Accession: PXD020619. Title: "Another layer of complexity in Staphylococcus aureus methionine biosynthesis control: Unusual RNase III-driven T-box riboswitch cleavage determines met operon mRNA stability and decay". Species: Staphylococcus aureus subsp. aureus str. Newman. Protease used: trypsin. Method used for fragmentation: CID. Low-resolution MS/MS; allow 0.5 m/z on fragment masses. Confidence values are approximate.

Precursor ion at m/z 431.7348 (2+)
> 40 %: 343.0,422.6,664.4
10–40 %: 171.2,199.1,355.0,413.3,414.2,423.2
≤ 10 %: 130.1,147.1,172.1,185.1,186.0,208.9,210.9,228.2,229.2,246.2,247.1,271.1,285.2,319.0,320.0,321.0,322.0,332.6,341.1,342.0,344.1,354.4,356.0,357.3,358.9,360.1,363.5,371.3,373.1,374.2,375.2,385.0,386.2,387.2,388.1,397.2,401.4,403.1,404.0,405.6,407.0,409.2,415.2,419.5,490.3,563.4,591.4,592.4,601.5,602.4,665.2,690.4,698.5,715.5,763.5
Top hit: VVTNSNTK (confidence 0.90)
PTMs: none
Calculated mass: 861.4556 Da
Matched intensity: 48%
Backbone bonds with an ion: 5 of 7
Neutral mass: 861.455 Da
Peak assignments:
m/z 147.1: y_1
m/z 171.2: a_2
m/z 199.1: b_2
m/z 414.2: b_4
m/z 415.2: b_4 isotope
m/z 422.6: p-18^2
m/z 563.4: y_5
m/z 664.4: y_6
m/z 665.2: y_6 isotope
m/z 763.5: y_7